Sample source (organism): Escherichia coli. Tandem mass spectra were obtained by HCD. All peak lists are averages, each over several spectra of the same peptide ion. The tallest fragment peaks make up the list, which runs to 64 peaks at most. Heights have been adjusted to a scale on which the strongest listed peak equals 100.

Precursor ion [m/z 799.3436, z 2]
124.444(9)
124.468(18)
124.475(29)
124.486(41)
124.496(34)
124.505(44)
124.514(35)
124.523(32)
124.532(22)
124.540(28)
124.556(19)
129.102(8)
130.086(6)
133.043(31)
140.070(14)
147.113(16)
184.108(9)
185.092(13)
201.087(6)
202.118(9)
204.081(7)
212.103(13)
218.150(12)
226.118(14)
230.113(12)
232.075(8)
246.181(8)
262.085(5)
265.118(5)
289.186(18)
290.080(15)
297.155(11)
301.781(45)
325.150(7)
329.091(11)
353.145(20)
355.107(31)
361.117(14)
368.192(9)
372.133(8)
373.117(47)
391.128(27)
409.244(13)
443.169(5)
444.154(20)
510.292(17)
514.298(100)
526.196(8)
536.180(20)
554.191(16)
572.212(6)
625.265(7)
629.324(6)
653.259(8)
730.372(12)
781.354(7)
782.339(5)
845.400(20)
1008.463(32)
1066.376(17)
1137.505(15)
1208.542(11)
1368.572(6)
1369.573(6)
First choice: QTC[+57.0215]AEYDTDPQAAK
Confidence: 0.99
Modified residues: carbamidomethylation on C3 | Molecular formula: C65H100N18O27S | Monoisotopic mass: 1596.6726 Da | Explained intensity: 42% | Protein: Osmotically-inducible putative lipoprotein OsmE (osmE, P0ADB1) | Protein's organism: Escherichia coli | Order not fixed by the main ion series: Q1-T2, P10-Q11
Matched peaks: 129.102 y1-H2O, 130.086 y1-NH3, 133.043 imm. C(cam), 147.113 y1, 202.118 a2, 212.103 b2-H2O, 218.150 y2, 230.113 b2, 289.186 y3, 297.155 internal PQA, 361.117 internal C[+57.0215]AE, 368.192 internal PQAA, 372.133 b3-H2O, 373.117 b3-NH3, 443.169 b4-H2O, 444.154 b4-NH3, 514.298 y5, 572.212 b5-H2O, 629.324 y6, 730.372 y7, 845.400 y8, 1008.463 y9, 1066.376 b9-H2O, 1137.505 y10, 1208.542 y11, 1368.572 y12, 1369.573 y12+i